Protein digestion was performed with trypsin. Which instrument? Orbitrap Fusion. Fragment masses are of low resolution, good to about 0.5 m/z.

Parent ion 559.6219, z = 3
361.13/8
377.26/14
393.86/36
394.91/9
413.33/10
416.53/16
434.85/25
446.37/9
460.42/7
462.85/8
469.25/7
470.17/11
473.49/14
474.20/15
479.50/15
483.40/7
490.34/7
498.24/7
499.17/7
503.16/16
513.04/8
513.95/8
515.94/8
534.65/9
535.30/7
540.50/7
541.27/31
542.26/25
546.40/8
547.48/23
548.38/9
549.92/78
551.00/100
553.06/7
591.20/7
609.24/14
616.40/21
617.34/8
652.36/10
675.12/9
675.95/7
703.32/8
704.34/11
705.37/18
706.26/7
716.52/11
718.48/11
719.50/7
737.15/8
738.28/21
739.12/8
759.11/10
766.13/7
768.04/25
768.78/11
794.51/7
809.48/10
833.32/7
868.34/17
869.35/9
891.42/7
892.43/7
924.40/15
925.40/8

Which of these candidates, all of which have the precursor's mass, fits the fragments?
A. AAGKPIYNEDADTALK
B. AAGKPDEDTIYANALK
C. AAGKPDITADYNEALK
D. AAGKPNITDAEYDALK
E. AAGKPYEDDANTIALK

D
The b and y ions that match come to 5 for A, 7 for B, 11 for C, 17 for D and 7 for E.

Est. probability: 99%
Identified fragments: 446.37 = y4 | 609.24 = y5 | 738.28 = y6 | 809.48 = y7 | 924.40 = y8 | 462.85 = y8++ | 768.04 = y14++ | 652.36 = b7 | 377.26 = b8++ | 868.34 = b9 | 434.85 = b9++ | 470.17 = b10++ | 534.65 = b11++ | 616.40 = b12++ | 591.20 = y5-H2O | 739.12 = y6 M+1 | 869.35 = b9 M+1 | 925.40 = y8 M+1